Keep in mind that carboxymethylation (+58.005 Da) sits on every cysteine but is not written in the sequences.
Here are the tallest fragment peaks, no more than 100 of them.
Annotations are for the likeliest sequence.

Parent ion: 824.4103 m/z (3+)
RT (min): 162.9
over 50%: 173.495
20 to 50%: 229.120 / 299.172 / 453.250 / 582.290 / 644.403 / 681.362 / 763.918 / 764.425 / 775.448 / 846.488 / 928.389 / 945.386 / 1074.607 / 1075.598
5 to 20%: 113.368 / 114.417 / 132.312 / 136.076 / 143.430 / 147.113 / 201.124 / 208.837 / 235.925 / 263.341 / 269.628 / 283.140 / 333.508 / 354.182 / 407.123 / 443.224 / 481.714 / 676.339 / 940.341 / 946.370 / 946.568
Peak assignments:
- y1+, 147.113
- y6+, 644.403
- y7+, 775.448
- y8+, 846.488
- y10+, 1074.607
- y16++, 763.918
- b3+, 299.172
- b9+, 945.386
- b9-NH3+, 928.389
- int PGAG, 283.140
- int PGAGA, 354.182
- int PGAGAV, 453.250
- y16++ M+1, 764.425
Possible peptides:
1. NAIDDGCVVPGAGAVEVAMAEALIK | fairly confident
Modified residues: only the fixed ones | Elemental formula: C105H175N27O37S2 | Precursor mass error: +0.3 ppm | Matched intensity: 42% | Bond coverage: 7 of 24 | Source protein: T-complex protein 1 subunit zeta (CCT6A, P40227) | Residues: 400-424 | Organism: Homo sapiens | Observed mass: 2470.209 Da | Order not fixed by the main ion series: N1-I3, D4-V9, P10-V15, E16-V17, A20-I24

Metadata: Origin (species): Homo sapiens. Sample conditions: material: immortalized podocytes, streptavidin pulldown; treatment: BioID bait Rac1; genotype: nucleotide-free mutant. Proteins were digested with trypsin. Acquisition instrument: Orbitrap Fusion.